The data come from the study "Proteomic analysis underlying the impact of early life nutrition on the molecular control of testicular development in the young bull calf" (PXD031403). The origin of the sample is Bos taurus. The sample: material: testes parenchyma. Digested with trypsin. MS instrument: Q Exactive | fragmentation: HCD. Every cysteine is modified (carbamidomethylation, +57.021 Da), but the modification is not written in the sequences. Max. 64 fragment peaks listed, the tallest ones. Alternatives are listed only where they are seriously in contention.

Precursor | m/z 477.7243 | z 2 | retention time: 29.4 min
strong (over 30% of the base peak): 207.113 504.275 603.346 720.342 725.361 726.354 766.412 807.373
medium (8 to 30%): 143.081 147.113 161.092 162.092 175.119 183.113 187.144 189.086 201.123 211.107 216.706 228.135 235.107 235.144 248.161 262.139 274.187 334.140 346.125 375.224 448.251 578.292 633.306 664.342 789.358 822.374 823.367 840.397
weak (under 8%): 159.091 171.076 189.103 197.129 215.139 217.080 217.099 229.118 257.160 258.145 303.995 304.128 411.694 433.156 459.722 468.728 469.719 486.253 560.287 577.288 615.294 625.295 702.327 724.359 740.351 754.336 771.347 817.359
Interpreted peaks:
  147.113 y1 +K
  262.139 y2 +D
  375.224 y3 +L
  633.306 y5 +EE
  720.342 y6 +S
  807.373 y7 +S
  235.107 b2 +FS
  486.253 y4-H2O
  615.294 y5-H2O
  702.327 y6-H2O
  789.358 y7-H2O
  217.099 b2-H2O
  304.128 b3-H2O
  207.113 a2
  189.086 internal-SE-CO
  201.123 internal-LD-CO
  217.080 internal-SE
  229.118 internal-LD
  346.125 internal-SEE
  433.156 internal-SSEE
Shortlist:
1. FSSEELDK	0.99
Modified residues: none | Formula: C41H63N9O17 | Monoisotopic mass: 953.4342 Da | Precursor mass error: -0.2 ppm | Share of listed intensity explained: 42%